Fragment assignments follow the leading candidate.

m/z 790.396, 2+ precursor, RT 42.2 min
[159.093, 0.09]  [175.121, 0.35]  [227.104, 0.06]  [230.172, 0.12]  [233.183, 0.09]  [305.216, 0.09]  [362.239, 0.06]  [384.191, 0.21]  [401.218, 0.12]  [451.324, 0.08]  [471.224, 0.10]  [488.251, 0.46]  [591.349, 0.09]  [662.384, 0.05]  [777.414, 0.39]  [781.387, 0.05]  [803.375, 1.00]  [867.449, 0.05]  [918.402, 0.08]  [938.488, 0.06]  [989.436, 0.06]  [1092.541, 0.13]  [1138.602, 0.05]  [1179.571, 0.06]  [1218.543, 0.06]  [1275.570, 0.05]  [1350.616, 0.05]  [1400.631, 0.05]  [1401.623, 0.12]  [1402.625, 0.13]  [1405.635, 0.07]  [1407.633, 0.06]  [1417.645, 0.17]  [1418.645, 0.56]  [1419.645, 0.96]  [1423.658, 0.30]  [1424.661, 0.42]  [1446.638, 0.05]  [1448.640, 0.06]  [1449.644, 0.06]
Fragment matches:
803.375  y6+
488.251  y4+
777.414  b5+
175.121  y1+
384.191  y3-NH3+
1092.541  b7+
401.218  y3+
471.224  y4-NH3+
159.093  imm W
591.349  b3+
305.216  tag ion
918.402  y7+
1179.571  b8+
362.239  b1+
1218.543  y10+
227.104  PE internal
989.436  y8+
662.384  b4+
781.387  prec-H2O++
Peptide matches:
* [TMTpro]-GTQADWESPER - 0.99
Chemical formula: C61[13C]7H103N17[15N]2O24 | Calculated monoisotopic mass: 1578.7599 Da | Bonds covered: 7 of 10 | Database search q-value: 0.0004 | Protein match: Voltage-dependent R-type calcium channel subunit alpha-1E (Cacna1e, Q61290) | Location: 2066-2076 | Observed mass: 1578.777 Da

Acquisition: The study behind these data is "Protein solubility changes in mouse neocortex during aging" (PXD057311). Sample organism: Mus musculus. Experimental condition: run type: fraction series; material: neocortex; fraction: basic pH fraction 30. The sample was digested using trypsin. Spectra were recorded on Orbitrap Exploris 480 using HCD fragmentation.